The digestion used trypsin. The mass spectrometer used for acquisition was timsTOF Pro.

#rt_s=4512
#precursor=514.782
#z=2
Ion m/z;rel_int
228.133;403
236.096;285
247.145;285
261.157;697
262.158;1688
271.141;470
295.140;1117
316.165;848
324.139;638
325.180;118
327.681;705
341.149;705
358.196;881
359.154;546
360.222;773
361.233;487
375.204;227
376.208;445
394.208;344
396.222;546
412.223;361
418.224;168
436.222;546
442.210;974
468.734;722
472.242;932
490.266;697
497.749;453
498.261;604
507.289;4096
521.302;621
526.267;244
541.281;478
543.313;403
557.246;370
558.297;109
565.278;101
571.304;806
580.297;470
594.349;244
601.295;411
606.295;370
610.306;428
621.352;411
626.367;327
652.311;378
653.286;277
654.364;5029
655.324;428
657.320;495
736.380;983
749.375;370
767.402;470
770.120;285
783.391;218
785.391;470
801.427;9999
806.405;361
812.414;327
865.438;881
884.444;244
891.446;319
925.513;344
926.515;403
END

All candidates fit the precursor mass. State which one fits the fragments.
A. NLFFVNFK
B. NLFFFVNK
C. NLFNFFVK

B fits best.

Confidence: confident, 99%
Annotation: [(228.133, "b2"), (247.145, "int. FV"), (261.157, "y2"), (295.140, "int. FF"), (327.681, "y5++"), (360.222, "y3"), (375.204, "b3"), (394.208, "int. FFV"), (442.210, "int. FFF"), (490.266, "y4-NH3"), (507.289, "y4"), (541.281, "int. FFFV"), (652.311, "b5-NH3"), (654.364, "y5"), (801.427, "y6"), (865.438, "b7-NH3")]